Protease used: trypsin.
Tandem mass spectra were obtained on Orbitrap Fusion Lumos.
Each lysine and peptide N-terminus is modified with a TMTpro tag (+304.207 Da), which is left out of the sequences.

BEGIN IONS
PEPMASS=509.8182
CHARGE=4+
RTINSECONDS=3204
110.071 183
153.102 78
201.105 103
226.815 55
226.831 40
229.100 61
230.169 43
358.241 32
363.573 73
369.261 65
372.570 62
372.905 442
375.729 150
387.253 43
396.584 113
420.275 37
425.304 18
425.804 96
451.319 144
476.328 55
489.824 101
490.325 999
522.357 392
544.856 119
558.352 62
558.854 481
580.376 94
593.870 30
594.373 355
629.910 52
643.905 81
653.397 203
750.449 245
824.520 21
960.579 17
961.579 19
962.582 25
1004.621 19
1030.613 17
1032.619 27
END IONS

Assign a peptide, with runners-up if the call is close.
KLEHAVPMAK (prob. 0.99)

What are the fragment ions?
110.071 -> imm. H, 201.105 -> internal PM-CO, 229.100 -> internal PM, 369.261 -> b1++, 372.905 -> b4+++, 375.729 -> y4++, 396.584 -> b5+++, 425.804 -> b2++, 451.319 -> y1, 490.325 -> b3++, 522.357 -> y2, 558.854 -> b4++, 594.373 -> b5++, 643.905 -> b6++, 653.397 -> y3, 750.449 -> y4

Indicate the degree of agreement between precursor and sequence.
The mass error is +0.2 ppm, as the calculated m/z is 509.8181.

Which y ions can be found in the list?
y1, y2, y3 and y4.

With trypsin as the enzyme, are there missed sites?
Yes; the enzyme missed 1, after K1.

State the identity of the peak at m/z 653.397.
The m/z 653.397 peak is y3, meaning the last 3 residues (MAK), charge 1+.